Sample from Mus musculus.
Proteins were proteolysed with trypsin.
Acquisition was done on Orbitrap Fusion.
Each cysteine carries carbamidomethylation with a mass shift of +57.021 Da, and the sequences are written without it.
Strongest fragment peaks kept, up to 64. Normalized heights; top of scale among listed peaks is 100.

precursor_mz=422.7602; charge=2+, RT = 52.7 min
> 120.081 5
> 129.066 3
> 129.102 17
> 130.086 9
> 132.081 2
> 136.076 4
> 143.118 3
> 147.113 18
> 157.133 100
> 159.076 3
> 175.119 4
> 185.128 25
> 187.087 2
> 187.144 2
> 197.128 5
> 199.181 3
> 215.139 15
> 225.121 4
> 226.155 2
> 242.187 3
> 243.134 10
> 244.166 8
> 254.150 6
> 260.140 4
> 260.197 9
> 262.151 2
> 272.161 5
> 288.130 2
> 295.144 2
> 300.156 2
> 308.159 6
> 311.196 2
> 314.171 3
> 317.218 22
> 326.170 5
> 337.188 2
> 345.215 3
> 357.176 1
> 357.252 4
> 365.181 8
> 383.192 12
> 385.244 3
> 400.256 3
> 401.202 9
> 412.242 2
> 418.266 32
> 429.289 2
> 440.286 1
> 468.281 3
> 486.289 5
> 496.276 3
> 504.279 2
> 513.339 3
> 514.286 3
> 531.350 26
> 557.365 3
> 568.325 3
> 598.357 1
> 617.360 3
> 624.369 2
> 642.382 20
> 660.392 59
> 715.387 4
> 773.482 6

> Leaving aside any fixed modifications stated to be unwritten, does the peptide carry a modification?
No, none to report.

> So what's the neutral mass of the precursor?
(m/z − 1.00728) × 2 = 843.506 Da.

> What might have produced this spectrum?
ALELTGLK
Posterior probability: 99%
Other candidates: none

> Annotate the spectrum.
129.102 y1-H2O+ | 130.086 y1-NH3+ | 147.113 y1+ | 157.133 a2+ | 159.076 int. TG | 185.128 b2+ | 187.144 int. LT-CO | 197.128 int. LT-H2O | 215.139 int. LT | 225.121 int. LE-H2O | 242.187 y2-H2O+ | 243.134 int. LE | 254.150 int. LTG-H2O | 260.197 y2+ | 272.161 int. LTG | 314.171 b3+ | 317.218 y3+ | 385.244 int. LTGL | 400.256 y4-H2O+ | 401.202 int. ELTG | 418.266 y4+ | 513.339 y5-H2O+ | 531.350 y5+ | 642.382 y6-H2O+ | 660.392 y6+ | 773.482 y7+

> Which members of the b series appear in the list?
b2 and b3.

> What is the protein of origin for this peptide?
Nucleolin (Ncl, P09405), residues 365 to 372.

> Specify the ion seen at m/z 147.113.
The peak at m/z 147.113 comes from y1+, that is, the last residue (K), charge 1+.

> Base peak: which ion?
The m/z 157.133 peak is a2+, meaning the first 2 residues (AL), charge 1+, minus CO.